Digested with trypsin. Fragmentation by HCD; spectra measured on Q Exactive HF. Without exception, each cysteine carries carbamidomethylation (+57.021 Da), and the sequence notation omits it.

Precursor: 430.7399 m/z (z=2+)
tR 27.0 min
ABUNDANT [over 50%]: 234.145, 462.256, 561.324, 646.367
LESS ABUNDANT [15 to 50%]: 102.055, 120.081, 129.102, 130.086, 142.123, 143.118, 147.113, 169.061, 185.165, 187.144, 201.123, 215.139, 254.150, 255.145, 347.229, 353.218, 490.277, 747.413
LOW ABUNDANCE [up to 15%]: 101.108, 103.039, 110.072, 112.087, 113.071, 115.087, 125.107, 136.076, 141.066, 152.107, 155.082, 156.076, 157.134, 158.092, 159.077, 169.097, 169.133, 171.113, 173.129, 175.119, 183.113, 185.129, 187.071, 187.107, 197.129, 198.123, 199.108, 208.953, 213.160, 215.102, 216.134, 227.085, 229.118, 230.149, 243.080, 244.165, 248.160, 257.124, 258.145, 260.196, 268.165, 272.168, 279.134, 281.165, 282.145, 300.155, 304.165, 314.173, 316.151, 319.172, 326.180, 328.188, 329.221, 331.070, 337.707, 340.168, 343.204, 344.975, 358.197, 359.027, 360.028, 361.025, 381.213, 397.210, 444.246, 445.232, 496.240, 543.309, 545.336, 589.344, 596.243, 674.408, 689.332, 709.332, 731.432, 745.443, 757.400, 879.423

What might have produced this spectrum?
EGLVDLSK - confident, 99%

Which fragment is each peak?
* 101.108 = K immonium
* 102.055 = a1
* 129.102 = y1-H2O
* 130.086 = y1-NH3
* 147.113 = y1
* 159.077 = a2
* 169.061 = b2-H2O
* 187.071 = b2
* 216.134 = y2-H2O
* 234.145 = y2
* 281.165 = y5 2+
* 282.145 = b3-H2O
* 300.155 = b3
* 316.151 = internal DLS
* 328.188 = internal LVD
* 329.221 = y3-H2O
* 337.707 = y6 2+
* 347.229 = y3
* 381.213 = b4-H2O
* 444.246 = y4-H2O
* 445.232 = y4-NH3
* 462.256 = y4
* 496.240 = b5-H2O
* 543.309 = y5-H2O
* 561.324 = y5
* 674.408 = y6
* 731.432 = y7